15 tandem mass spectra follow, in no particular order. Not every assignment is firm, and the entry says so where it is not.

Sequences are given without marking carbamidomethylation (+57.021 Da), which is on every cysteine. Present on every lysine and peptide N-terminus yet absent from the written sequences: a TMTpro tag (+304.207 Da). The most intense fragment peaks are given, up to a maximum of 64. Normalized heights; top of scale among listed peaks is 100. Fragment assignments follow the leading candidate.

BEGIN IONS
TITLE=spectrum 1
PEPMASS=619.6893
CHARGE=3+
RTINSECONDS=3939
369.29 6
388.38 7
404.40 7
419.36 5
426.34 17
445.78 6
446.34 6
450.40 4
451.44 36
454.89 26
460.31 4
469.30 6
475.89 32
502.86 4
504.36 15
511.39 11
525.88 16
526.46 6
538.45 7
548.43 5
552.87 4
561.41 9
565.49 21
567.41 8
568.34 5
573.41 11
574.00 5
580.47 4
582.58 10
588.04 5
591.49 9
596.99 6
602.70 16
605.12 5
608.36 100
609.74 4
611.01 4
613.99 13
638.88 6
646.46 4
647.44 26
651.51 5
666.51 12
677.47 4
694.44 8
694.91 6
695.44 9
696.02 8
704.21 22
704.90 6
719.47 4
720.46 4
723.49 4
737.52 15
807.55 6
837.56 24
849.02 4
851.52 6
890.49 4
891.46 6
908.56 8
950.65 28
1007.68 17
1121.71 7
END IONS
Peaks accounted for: 451.44 y1; 565.49 y2; 404.40 b1; 567.41 b2; 666.51 b3; 723.49 b4; 837.56 b5; 950.65 b6; 475.89 b6^2+; 1007.68 b7; 504.36 b7^2+; 1121.71 b8; 561.41 b8^2+; 704.21 b11^2+; 548.43 y2-NH3; 613.99 precursor-H2O^3+
Candidates, best first:
1. VYVGNLGNNGNK (fairly high)
Calculated mass: 1856.0401 Da

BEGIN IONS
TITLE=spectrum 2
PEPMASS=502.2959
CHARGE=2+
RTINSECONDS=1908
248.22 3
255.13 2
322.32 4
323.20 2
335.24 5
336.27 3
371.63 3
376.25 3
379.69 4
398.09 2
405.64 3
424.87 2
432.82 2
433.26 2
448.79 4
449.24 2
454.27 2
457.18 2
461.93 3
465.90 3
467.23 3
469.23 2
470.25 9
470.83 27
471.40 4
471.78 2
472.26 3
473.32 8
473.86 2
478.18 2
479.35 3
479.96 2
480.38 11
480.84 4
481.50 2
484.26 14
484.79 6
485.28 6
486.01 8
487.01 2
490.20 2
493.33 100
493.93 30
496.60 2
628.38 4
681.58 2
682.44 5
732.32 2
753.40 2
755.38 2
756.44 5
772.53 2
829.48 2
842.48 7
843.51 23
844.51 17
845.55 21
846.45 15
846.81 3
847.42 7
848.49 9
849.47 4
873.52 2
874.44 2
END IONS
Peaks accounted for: none made
Candidates, best first: unidentified

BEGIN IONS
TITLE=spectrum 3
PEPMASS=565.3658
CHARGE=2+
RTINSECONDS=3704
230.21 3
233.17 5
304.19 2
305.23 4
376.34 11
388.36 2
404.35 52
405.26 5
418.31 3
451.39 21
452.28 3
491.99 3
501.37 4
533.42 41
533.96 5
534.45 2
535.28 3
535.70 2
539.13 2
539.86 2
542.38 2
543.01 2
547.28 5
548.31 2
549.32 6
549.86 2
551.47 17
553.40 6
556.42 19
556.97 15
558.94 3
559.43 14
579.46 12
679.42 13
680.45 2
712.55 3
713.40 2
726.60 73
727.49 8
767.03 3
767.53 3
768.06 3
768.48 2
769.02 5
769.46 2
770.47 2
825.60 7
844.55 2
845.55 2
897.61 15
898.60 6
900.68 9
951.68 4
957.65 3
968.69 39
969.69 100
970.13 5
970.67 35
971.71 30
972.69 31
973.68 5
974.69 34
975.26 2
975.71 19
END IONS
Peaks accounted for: none made
Candidates, best first: unknown

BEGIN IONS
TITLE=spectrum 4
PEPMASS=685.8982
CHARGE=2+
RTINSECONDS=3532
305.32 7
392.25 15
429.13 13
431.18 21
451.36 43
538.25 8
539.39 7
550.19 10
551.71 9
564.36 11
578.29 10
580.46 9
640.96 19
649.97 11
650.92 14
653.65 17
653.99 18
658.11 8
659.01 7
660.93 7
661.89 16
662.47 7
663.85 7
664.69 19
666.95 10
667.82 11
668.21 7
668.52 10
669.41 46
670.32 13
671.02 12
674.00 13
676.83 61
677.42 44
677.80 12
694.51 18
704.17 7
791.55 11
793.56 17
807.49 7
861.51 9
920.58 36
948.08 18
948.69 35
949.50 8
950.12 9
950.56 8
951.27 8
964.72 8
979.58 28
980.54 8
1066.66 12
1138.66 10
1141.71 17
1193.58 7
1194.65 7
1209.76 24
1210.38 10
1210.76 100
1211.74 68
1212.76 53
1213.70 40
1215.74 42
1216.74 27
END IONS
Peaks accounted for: none made
Candidates, best first: unassigned

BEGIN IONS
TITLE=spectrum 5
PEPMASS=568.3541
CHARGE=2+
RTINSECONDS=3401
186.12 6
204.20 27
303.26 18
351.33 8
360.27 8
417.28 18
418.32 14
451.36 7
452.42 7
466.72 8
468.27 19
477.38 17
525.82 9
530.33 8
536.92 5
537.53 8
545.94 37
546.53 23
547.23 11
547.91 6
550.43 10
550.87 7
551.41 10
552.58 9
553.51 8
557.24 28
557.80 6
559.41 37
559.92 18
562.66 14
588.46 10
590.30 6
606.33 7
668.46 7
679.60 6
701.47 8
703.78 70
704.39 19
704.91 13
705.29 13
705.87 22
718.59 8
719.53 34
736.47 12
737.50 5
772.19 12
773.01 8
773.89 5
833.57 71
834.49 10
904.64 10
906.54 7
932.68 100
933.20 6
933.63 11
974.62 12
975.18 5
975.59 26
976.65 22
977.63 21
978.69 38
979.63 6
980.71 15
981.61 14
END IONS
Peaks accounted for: none made
Candidates, best first: unknown

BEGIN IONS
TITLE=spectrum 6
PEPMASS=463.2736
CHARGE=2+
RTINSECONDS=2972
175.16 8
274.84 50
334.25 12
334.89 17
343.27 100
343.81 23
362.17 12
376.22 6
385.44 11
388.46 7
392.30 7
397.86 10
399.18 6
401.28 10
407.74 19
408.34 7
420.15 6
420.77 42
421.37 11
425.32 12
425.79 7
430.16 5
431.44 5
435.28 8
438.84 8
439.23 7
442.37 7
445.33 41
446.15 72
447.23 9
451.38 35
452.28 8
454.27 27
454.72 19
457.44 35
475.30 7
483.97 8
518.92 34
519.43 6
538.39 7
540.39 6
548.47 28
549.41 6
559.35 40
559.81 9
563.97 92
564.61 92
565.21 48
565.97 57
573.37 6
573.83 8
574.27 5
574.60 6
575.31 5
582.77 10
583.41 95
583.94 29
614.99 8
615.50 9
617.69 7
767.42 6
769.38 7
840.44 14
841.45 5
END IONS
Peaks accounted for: none made
Candidates, best first: no confident match

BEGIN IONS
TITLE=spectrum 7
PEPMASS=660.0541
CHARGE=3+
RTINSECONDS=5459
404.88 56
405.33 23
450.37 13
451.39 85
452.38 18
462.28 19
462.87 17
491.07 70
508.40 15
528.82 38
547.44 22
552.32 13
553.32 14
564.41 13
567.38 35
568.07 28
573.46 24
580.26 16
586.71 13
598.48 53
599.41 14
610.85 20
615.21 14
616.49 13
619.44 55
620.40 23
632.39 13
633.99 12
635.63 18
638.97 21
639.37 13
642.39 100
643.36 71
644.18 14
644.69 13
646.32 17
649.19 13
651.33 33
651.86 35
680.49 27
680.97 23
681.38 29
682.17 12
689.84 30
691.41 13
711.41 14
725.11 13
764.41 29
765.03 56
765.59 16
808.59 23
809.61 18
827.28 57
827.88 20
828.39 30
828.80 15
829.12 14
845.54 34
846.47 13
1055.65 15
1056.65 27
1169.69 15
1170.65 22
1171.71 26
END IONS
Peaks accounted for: 451.39 y1; 598.48 y2; 711.41 y3; 808.59 y4; 404.88 y4^2+; 567.38 y7^2+; 680.49 y9^2+; 619.44 b3; 845.54 b5; 1055.65 b7; 1170.65 b8; 764.41 b11^2+; 452.38 y1 iso1; 599.41 y2 iso1; 620.40 b3 iso1; 846.47 b5 iso1
Candidates, best first:
1. NSIPEPIDPLFK (fairly high)
Calculated mass: 1977.1432 Da

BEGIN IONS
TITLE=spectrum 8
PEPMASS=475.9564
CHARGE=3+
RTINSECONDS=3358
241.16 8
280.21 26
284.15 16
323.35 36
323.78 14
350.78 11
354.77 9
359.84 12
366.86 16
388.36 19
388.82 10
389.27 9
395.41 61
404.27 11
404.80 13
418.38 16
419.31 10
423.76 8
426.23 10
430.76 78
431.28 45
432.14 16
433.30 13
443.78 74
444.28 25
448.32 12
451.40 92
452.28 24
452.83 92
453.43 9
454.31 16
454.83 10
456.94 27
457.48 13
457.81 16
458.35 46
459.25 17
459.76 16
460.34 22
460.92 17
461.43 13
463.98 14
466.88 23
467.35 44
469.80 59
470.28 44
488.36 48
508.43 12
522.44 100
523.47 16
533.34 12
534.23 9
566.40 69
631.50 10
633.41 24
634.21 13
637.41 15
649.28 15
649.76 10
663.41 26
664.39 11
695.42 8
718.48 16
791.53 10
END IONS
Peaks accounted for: 451.40 y1; 566.40 y2; 637.41 y3; 354.77 y4^2+; 404.27 y5^2+; 718.48 b4; 359.84 b4^2+; 395.41 b5^2+; 430.76 b6^2+; 488.36 b7^2+; 470.28 precursor-H2O^3+; 452.28 y1 iso1
Candidates, best first:
1. NLSVAADK (fairly high)
Calculated mass: 1424.8484 Da

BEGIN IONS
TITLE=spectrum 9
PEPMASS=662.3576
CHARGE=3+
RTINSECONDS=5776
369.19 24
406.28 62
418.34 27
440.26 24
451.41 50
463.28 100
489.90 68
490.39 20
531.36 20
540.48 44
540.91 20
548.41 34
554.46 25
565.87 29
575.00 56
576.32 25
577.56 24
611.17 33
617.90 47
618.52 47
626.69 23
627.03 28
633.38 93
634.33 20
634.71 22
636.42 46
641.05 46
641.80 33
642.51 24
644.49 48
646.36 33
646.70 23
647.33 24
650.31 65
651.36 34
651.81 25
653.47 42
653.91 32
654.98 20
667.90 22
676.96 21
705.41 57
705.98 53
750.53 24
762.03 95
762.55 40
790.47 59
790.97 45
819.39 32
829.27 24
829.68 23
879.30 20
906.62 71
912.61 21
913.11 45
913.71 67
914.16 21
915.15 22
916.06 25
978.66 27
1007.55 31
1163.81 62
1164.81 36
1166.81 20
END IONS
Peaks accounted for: none made
Candidates, best first: no confident match

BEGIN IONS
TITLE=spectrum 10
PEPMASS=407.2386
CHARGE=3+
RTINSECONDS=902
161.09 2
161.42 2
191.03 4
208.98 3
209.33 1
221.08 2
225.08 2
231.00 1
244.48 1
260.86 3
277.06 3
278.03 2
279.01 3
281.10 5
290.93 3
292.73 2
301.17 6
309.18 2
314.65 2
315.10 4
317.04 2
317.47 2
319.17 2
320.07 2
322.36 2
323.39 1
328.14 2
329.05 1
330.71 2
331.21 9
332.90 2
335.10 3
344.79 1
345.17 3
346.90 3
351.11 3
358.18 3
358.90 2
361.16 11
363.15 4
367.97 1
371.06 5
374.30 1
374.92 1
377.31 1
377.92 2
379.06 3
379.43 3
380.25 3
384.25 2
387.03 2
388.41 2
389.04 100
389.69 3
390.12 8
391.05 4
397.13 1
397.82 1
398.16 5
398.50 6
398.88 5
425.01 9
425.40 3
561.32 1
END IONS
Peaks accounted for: none made
Candidates, best first: no peptide assigned

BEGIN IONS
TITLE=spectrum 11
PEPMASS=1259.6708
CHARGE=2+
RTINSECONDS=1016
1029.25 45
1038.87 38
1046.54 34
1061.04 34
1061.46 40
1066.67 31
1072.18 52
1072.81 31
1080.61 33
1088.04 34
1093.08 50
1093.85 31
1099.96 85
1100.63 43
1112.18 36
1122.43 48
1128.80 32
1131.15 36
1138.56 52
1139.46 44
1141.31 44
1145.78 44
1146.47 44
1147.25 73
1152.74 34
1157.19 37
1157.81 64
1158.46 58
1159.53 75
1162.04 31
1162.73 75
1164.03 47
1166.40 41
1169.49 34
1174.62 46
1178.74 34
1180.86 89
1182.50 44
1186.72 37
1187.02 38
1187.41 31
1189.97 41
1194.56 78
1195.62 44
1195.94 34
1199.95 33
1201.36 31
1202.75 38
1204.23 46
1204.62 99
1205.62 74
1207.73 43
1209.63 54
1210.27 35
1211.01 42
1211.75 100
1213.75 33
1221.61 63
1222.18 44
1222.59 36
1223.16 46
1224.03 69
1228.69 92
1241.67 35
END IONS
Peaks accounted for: none made
Candidates, best first: no confident match

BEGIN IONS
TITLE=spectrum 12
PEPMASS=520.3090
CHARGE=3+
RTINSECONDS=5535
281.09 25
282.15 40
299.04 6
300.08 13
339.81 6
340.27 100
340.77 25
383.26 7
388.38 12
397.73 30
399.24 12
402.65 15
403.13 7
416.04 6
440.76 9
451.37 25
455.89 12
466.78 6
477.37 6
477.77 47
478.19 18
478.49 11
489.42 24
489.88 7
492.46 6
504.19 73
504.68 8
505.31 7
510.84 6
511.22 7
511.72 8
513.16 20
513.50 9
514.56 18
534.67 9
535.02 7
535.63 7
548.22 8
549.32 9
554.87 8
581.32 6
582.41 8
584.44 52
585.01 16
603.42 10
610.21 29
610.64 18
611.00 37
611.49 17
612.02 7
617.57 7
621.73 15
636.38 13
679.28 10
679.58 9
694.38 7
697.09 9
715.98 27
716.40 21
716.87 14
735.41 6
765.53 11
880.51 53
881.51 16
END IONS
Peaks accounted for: 451.37 y1; 582.41 y2; 679.28 y3; 340.27 y3^2+; 397.73 y4^2+; 581.32 b2; 694.38 b3; 765.53 b4; 383.26 b4^2+; 880.51 b5; 440.76 b5^2+; 489.42 b6^2+; 554.87 b7^2+; 514.56 precursor-H2O^3+; 881.51 b5 iso1
Candidates, best first:
1. LYLADPMK (fairly high)
Calculated mass: 1557.9086 Da

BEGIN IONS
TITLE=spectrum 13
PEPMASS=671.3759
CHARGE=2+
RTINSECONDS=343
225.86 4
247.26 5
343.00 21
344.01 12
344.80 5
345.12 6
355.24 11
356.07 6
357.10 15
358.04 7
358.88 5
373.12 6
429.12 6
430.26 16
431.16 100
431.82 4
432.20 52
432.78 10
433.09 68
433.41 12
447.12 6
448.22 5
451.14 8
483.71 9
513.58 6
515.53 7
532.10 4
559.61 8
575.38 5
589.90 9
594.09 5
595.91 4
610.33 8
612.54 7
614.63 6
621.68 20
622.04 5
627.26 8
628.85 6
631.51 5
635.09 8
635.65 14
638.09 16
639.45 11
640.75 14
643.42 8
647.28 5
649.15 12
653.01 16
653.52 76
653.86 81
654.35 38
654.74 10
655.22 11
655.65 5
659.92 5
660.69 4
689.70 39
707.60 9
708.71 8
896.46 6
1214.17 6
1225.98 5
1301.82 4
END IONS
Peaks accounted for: none made
Candidates, best first: unidentified

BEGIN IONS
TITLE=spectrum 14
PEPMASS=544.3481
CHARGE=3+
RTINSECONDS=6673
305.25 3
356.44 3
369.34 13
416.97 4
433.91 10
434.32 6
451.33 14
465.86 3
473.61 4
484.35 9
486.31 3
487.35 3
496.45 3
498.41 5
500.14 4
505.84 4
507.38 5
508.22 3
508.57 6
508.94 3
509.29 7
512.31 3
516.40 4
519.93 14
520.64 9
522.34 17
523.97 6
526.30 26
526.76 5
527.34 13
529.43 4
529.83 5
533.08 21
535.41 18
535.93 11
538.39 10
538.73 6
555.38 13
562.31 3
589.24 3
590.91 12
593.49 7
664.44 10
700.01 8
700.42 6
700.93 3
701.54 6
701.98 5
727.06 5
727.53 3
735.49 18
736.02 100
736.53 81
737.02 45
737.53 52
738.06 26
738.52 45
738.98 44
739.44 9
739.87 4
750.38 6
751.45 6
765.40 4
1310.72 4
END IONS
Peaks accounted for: none made
Candidates, best first: unidentified

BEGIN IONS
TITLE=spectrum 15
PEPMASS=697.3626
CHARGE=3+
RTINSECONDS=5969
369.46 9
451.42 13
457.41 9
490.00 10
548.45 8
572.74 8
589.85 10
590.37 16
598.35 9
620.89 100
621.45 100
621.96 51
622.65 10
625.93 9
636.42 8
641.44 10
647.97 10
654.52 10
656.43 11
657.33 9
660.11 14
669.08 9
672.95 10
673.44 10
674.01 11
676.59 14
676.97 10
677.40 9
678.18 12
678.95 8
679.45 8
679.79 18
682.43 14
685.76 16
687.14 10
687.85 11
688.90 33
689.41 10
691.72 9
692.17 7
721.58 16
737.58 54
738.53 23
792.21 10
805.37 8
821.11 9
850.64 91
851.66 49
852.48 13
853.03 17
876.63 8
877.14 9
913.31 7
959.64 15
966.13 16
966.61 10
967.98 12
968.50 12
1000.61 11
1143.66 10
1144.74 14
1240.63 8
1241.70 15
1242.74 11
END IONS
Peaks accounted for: none made
Candidates, best first: none found

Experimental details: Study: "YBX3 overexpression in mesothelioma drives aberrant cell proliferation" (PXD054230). Sample from Homo sapiens. Sample details: material: cultured cells; extract: OOPS interface (RNA-bound proteins); mixed conditions: mesothelioma patient-derived cell lines 7T, 8T, 13T and healthy primary control cells. Digestion enzyme: trypsin. These are CID spectra acquired on Orbitrap Fusion Lumos. Fragments were measured at unit resolution, so match them within 0.5 m/z.